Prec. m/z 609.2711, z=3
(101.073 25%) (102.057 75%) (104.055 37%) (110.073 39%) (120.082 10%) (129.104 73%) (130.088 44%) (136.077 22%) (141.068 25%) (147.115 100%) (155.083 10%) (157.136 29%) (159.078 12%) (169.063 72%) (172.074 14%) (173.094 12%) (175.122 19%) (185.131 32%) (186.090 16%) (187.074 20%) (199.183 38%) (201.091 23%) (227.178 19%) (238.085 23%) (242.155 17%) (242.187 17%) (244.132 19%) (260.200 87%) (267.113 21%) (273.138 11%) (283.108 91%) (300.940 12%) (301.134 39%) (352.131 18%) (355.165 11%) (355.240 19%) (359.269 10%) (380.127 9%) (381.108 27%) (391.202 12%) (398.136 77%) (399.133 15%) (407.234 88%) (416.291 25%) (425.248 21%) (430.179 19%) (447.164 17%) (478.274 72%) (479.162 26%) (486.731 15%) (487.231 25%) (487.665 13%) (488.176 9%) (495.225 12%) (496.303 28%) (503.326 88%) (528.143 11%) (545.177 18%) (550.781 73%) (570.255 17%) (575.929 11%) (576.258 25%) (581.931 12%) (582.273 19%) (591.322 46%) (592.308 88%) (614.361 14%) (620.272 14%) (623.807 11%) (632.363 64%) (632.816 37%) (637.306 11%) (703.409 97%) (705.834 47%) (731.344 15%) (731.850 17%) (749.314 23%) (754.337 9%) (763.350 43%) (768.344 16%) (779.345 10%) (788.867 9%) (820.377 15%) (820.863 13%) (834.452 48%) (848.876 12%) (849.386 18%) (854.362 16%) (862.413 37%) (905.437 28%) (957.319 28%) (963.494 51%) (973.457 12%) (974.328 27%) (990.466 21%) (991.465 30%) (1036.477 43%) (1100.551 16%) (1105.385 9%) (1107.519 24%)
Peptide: EGNDM(+15.99)YHEMAESGVLK (confident, 99%)
Modified residues: oxidation on M5
Molecular formula: C75H116N20O29S2
Theoretical neutral mass: 1824.7659 Da
Share of listed intensity explained: 54%
Backbone bonds with an ion: 14 of 15
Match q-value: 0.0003
Order not fixed by the main ion series: M5-Y6
Ions assigned:
  147.115 y1
  260.200 y2
  359.269 y3
  416.291 y4
  503.326 y5
  632.363 y6
  703.409 y7
  834.452 y8
  963.494 y9
  1100.551 y10
  550.781 y10 2+
  705.834 y12 2+
  763.350 y13 2+
  820.377 y14 2+
  848.876 y15 2+
  187.074 b2
  129.104 y1-H2O
  130.088 y1-NH3
  242.187 y2-H2O
  614.361 y6-H2O
  623.807 y11-NH3 2+
  731.344 y13-CH4SO 2+
  754.337 y13-H2O 2+
  169.063 b2-H2O
  283.108 b3-H2O
  398.136 b4-H2O
  545.177 b5-H2O
  1105.385 b9-H2O
  102.057 a1
  159.078 a2
  172.074 GN internal
  173.094 AE-CO internal
  201.091 AE internal
  244.132 SGV internal
  267.113 HE internal
  273.138 YH-CO internal
  301.134 YH internal
  430.179 YHE internal
  104.055 imm M
  110.073 imm H
  136.077 imm Y
  731.850 y13-CH4SO 2+ M+1

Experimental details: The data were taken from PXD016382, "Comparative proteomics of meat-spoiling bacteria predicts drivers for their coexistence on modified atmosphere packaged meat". The sample: material: bacterial cells; medium: meat simulation medium; time: exponential growth phase. Protease used: trypsin. MS instrument: Q Exactive HF-X | fragmentation: HCD.